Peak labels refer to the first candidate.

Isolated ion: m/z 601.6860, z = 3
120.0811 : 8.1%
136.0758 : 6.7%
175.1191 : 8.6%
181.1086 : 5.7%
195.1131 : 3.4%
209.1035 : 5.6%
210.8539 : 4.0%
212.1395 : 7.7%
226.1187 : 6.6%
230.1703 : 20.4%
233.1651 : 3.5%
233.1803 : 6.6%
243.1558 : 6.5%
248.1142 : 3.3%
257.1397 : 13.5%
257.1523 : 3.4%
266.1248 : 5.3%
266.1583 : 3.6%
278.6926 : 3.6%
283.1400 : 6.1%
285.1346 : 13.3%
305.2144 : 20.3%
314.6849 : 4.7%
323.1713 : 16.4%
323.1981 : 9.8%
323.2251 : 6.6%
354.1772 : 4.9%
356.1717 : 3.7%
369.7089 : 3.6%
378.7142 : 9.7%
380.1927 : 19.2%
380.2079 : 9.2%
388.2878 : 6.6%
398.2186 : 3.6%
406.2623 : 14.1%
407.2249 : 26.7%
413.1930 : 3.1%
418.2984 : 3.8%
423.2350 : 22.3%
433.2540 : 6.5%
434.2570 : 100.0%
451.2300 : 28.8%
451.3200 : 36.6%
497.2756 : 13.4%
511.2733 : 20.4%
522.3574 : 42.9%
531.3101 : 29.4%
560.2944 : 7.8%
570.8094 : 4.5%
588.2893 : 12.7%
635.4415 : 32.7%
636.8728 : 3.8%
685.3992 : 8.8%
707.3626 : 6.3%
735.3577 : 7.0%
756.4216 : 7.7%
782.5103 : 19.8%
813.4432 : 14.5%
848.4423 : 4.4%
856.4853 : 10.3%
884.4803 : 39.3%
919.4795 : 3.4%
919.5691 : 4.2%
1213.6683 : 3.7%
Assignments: {"y(1)+": 451.3200, "y(2)+": 522.3574, "y(3)+": 635.4415, "y(4)+": 782.5103, "y(5)+": 919.5691, "y(9)++": 636.8728, "y(10)++": 685.3992, "b(1)+": 434.2570, "b(2)+": 531.3101, "b(4)+": 756.4216, "b(5)+": 813.4432, "b(6)+": 884.4803, "b(7)++": 511.2733, "a(1)+": 406.2623, "a(6)+": 856.4853, "AH-CO internal": 181.1086, "PP internal": 195.1131, "AH internal": 209.1035, "PQ internal": 226.1187, "HF-CO internal": 257.1397, "GAH internal": 266.1248, "PQG internal": 283.1400, "HF internal": 285.1346, "PPQ internal": 323.1713, "PQGA internal": 354.1772, "AHF internal": 356.1717, "PPQG internal": 380.1927, "HFL internal": 398.2186, "GAHF internal": 413.1930, "PPQGA internal": 451.2300, "PPQGAH internal": 588.2893, "imm F": 120.0811, "intact tag": 305.2144}
Proposed peptide: (tmtpro)-EPPQGAHFLAK(tmtpro) - near certain
Monoisotopic mass: 1802.0336 Da | Explained intensity: 70% | Backbone bonds with an ion: 9 of 10 | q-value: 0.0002 | From protein: Dihydrofolate reductase (Dhfr, Q920D2) | Taxon: Rattus norvegicus | Observed mass: 1802.036 Da | Order not fixed by the main ion series: P3-Q4

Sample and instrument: Sample from Rattus norvegicus. Sample conditions: strain: Wistar (RjHan:WI), male; material: liver; fraction: 1. For digestion, trypsin was used. Instrument: Q Exactive HF; fragmentation: HCD.